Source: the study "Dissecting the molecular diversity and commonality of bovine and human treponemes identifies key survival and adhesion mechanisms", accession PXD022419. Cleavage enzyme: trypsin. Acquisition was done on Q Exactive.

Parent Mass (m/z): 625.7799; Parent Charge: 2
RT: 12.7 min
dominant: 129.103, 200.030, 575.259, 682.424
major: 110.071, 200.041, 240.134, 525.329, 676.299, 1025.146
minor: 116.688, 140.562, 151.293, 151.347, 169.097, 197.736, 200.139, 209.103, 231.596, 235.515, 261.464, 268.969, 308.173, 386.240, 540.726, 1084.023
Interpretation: IGHAHC[Carbamidomethyl]PNC[Carbamidomethyl]GK
Estimated probability: 90%
Modifications: carbamidomethylation on C6 and carbamidomethylation on C9; Molecular formula: C50H79N19O15S2; Error: +0.6 ppm; Intensity explained: 34%; Bond coverage: 3 of 10; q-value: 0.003; From protein: UvrABC system protein A (uvrA, A0A0B7GW84); Position in protein: 127-137; Order not fixed by the main ion series: I1-G2, A4-C6, P7-K11
Labelled peaks: 575.259 y5; 129.103 y1-H2O; 110.071 immonium H; 676.299 b6; 540.726 y9^2; 308.173 b3